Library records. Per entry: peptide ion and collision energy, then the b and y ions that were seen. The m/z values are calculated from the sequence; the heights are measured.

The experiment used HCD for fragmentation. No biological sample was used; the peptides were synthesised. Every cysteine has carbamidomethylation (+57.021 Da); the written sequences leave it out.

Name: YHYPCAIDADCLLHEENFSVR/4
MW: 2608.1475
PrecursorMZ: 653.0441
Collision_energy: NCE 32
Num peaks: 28
175.119 454 y1+
274.187 69 y2+
281.126 27 b4++
301.130 533 b2+
361.142 147 b5++
376.190 67 y6++
396.660 287 b6++
464.193 721 b3+
509.241 496 y8++
565.783 472 y9++
577.254 47 b14+++
620.268 70 b15+++
622.331 678 y5+
701.296 113 b17+++
702.340 272 y11++
721.276 195 b5+
751.373 186 y6+
759.854 99 y12++
792.313 999 b6+
795.372 170 y13++
852.886 923 y14++
880.416 396 y7+
909.428 218 y15++
944.947 45 y16++
1017.475 968 y8+
1020.424 49 b8+
1130.559 301 y9+
1243.643 99 y10+

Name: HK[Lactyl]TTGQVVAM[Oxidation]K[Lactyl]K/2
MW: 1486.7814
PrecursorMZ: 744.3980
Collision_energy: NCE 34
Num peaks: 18
147.113 70 y1+
338.182 999 b2+
347.229 272 y2+
412.717 70 b7++
439.230 76 b3+
494.264 160 y3+
565.301 170 y4+
664.370 104 y5+
725.358 116 b6+
763.438 75 y6+
824.426 203 b7+
923.495 129 b8+
948.518 51 y8+
994.532 103 b9+
1049.566 144 y9+
1141.567 101 b10+
1150.614 302 y10+
1350.730 82 y11+

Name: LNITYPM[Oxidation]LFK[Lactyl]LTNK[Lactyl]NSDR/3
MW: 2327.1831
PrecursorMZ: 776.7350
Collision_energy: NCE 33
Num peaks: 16
175.119 447 y1+
228.134 999 b2+
290.146 66 y2+
341.218 152 b3+
377.178 161 y3+
442.266 113 b4+
491.221 210 y4+
605.329 170 b5+
691.337 198 y5+
805.380 268 y6+
862.438 138 y13++
906.428 859 y7+
1019.512 665 y8+
1219.628 387 y9+
1366.696 197 y10+
1479.780 118 y11+

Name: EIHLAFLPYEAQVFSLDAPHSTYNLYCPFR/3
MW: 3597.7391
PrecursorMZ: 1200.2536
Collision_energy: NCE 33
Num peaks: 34
175.119 135 y1+
322.187 84 y2+
356.195 19 b6++
380.193 999 b3+
419.240 181 y3+
428.213 33 y6++
485.234 52 y7++
493.277 412 b4+
564.314 463 b5+
579.271 159 y4+
607.316 38 b10++
711.382 459 b6+
729.335 64 y11++
742.334 119 y5+
777.862 76 y12++
813.380 57 y13++
824.466 257 b7+
855.418 102 y6+
969.461 99 y7+
1044.486 44 y17++
1094.020 37 y18++
1132.524 152 y8+
1233.572 168 y9+
1284.662 53 b11+
1320.604 352 y10+
1388.147 144 y23++
1412.721 36 b12+
1444.689 45 y24++
1457.663 122 y11+
1554.716 590 y12+
1625.753 286 y13+
1740.780 171 y14+
1853.864 52 y15+
1940.896 109 y16+

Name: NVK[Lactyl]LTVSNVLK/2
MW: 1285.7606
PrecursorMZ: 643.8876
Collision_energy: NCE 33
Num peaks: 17
147.113 332 y1+
214.119 406 b2+
260.197 285 y2+
359.265 162 y3+
414.235 999 b3+
473.308 143 y4+
527.319 58 b4+
537.332 24 y9++
560.340 358 y5+
628.366 31 b5+
659.409 202 y6+
727.435 26 b6+
760.456 848 y7+
814.467 83 b7+
873.540 644 y8+
1027.578 14 b9+
1073.656 302 y9+

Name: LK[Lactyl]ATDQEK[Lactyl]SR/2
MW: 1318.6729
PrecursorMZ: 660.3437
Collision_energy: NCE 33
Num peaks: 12
175.119 229 y1+
262.151 41 y2+
314.207 264 b2+
385.245 86 b3+
462.267 52 y3+
591.310 40 y4+
603.802 59 y9++
719.368 164 y5+
834.395 125 y6+
935.443 325 y7+
1006.480 999 y8+
1206.596 45 y9+

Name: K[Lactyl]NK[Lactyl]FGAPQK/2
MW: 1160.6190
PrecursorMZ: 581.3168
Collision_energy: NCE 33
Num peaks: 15
147.113 640 y1+
275.171 82 y2+
315.166 375 b2+
360.190 41 b5++
372.224 999 y3+
443.261 143 y4+
500.283 385 y5+
508.264 15 b8++
515.282 340 b3+
647.351 461 y6+
662.351 27 b4+
719.372 29 b5+
790.409 86 b6+
847.467 385 y7+
961.510 288 y8+

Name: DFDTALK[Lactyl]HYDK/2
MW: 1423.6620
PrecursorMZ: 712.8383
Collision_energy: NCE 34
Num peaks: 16
147.113 999 y1+
262.140 186 y2+
263.103 693 b2+
378.130 361 b3+
425.203 426 y3+
432.211 153 b7++
438.235 185 y6++
479.177 177 b4+
524.277 258 y8++
550.214 140 b5+
562.262 702 y4+
762.378 622 y5+
875.462 595 y6+
946.499 439 y7+
1047.547 331 y8+
1162.574 536 y9+

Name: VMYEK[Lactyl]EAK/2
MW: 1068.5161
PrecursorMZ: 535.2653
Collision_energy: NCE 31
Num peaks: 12
147.113 75 y1+
218.150 147 y2+
231.116 296 b2+
347.193 108 y3+
362.173 5 b5++
394.180 19 b3+
420.211 21 y6++
547.309 260 y4+
676.351 197 y5+
839.415 999 y6+
852.381 2 b6+
970.455 302 y7+

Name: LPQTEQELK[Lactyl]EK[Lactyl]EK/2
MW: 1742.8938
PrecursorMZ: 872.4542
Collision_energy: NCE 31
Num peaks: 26
147.113 511 y1+
211.144 266 b2+
276.155 178 y2+
339.203 162 b3+
440.250 122 b4+
476.271 484 y3+
569.293 124 b5+
570.301 52 b9++
588.311 19 y8++
605.314 323 y4+
697.352 86 b6+
799.401 67 b12++
805.430 308 y5+
815.912 999 y12++
826.394 369 b7+
918.514 339 y6+
939.478 122 b8+
1047.557 371 y7+
1139.594 50 b9+
1175.615 325 y8+
1268.637 21 b10+
1304.658 208 y9+
1405.706 478 y10+
1533.764 229 y11+
1597.796 7 b12+
1630.817 7 y12+

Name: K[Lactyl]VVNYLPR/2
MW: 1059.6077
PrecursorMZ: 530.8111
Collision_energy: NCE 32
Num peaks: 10
175.119 351 y1+
257.155 25 b4++
300.192 276 b2+
385.256 141 y3+
399.260 92 b3+
548.319 94 y4+
662.362 437 y5+
676.366 33 b5+
761.430 999 y6+
860.499 196 y7+

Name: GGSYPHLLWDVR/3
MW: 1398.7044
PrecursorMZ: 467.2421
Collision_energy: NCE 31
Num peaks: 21
115.050 171 b2+
175.119 265 y1+
195.111 34 y3++
202.082 82 b3+
274.187 999 y2+
365.146 13 b4+
389.214 76 y3+
413.216 4 b8++
462.198 4 b5+
469.764 271 y7++
518.290 382 y8++
563.769 6 b10++
575.294 197 y4+
599.257 16 b6+
599.822 38 y9++
643.338 3 y10++
688.378 303 y5+
801.462 218 y6+
825.425 25 b8+
938.521 47 y7+
1035.573 22 y8+

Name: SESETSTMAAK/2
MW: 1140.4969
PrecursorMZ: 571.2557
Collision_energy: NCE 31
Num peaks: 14
147.113 999 y1+
217.082 245 b2+
218.150 277 y2+
289.187 148 y3+
304.114 34 b3+
420.228 78 y4+
433.157 11 b4+
463.218 46 y9++
521.275 88 y5+
534.204 6 b5+
608.307 81 y6+
709.355 167 y7+
838.398 43 y8+
925.430 260 y9+